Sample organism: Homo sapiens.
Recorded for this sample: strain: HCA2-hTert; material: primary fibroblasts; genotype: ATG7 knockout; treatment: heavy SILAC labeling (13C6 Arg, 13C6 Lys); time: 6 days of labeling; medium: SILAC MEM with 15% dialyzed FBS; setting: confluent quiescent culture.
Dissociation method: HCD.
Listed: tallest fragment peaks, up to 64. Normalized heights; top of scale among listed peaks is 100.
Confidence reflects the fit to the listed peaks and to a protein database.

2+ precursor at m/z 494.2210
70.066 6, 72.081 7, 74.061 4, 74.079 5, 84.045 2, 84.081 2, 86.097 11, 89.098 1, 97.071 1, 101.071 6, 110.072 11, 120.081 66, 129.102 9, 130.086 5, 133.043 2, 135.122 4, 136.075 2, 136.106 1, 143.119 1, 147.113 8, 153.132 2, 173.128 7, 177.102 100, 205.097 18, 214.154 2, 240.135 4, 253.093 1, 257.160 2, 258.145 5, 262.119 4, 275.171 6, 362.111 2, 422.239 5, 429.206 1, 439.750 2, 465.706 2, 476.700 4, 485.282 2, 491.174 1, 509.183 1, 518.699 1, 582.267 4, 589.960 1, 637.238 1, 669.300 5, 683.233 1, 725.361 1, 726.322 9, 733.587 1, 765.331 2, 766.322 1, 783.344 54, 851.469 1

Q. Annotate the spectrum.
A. y1+ +K at 147.113 | y2+ +Q at 275.171 | y3+ +F at 422.239 | y4+ +C(cam) at 582.267 | y5+ +S at 669.300 | y6+ +G at 726.322 | y7+ +G at 783.344 | y8++ +F at 465.706 | b2+ +GF at 205.097 | b3+ +G at 262.119 | y1-H2O+ at 129.102 | y1-NH3+ at 130.086 | y2-H2O+ at 257.160 | y2-NH3+ at 258.145 | y7-H2O+ at 765.331 | y7-NH3+ at 766.322 | a2+ at 177.102 | internal GGSC(cam) at 362.111 | Q-NH3 immonium at 84.045 | K-NH3 immonium at 84.081 | Q immonium at 101.071 | F immonium at 120.081 | C(cam) immonium at 133.043

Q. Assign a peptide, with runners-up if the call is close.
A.
#1 GFGGSC(cam)FQK | very high, 99%

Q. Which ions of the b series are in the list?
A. b2 and b3.